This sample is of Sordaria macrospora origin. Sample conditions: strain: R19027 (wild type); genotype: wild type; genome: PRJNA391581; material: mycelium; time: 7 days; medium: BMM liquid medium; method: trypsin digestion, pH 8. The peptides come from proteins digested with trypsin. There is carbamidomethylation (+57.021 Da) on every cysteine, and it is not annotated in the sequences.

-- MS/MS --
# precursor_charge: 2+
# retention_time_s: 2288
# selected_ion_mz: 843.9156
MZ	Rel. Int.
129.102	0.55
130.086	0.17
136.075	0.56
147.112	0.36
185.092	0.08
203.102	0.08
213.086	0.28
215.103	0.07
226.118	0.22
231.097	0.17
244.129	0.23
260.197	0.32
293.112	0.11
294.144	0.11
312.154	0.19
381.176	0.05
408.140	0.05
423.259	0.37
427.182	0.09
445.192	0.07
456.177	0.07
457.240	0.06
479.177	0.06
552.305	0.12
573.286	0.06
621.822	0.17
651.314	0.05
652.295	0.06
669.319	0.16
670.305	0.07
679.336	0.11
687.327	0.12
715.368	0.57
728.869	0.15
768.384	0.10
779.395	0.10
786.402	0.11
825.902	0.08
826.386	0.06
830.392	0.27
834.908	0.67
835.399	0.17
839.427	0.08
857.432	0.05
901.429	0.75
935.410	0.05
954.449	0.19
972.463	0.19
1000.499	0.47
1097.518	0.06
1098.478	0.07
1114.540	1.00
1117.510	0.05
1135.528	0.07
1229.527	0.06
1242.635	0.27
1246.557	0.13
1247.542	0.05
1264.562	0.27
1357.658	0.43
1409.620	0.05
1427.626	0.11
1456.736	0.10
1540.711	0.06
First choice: ETVDKNVADYEYLK (confidence 0.99)
Calculated mass: 1685.8148 Da
Error: +1.1 ppm
Matched intensity: 93%
Backbone bonds with an ion: 13 of 13
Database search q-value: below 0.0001
Protein's organism: Sordaria macrospora
Measured neutral mass: 1685.817 Da
Stretches of unproven order: none
Identified fragments: 129.102 (y1-H2O), 130.086 (y1-NH3), 136.075 (imm(Y)), 147.112 (y1), 203.102 (a2), 213.086 (b2-H2O), 215.103 (int VD), 231.097 (b2), 244.129 (int DK), 260.197 (y2), 293.112 (int YE), 312.154 (b3-H2O), 408.140 (int DYE), 423.259 (y3), 427.182 (b4-H2O), 445.192 (b4), 456.177 (int YEY), 457.240 (int VDKN), 479.177 (int ADYE), 552.305 (y4), 573.286 (b5), 621.822 (y10²⁺), 669.319 (b6-H2O), 670.305 (b6-NH3), 679.336 (y11²⁺), 687.327 (b6), 715.368 (y5), 728.869 (y12²⁺), 768.384 (b7-H2O), 779.395 (y13²⁺), 786.402 (b7), 830.392 (y6), 834.908 (p-H2O²⁺), 835.399 (p-NH3²⁺), 839.427 (b8-H2O), 857.432 (b8), 901.429 (y7), 954.449 (b9-H2O), 972.463 (b9), 1000.499 (y8), 1097.518 (y9-NH3), 1114.540 (y9), 1117.510 (b10-H2O), 1135.528 (b10), 1242.635 (y10), 1246.557 (b11-H2O), 1247.542 (b11-NH3), 1264.562 (b11), 1357.658 (y11), 1409.620 (b12-H2O), 1427.626 (b12), 1456.736 (y12), 1540.711 (b13)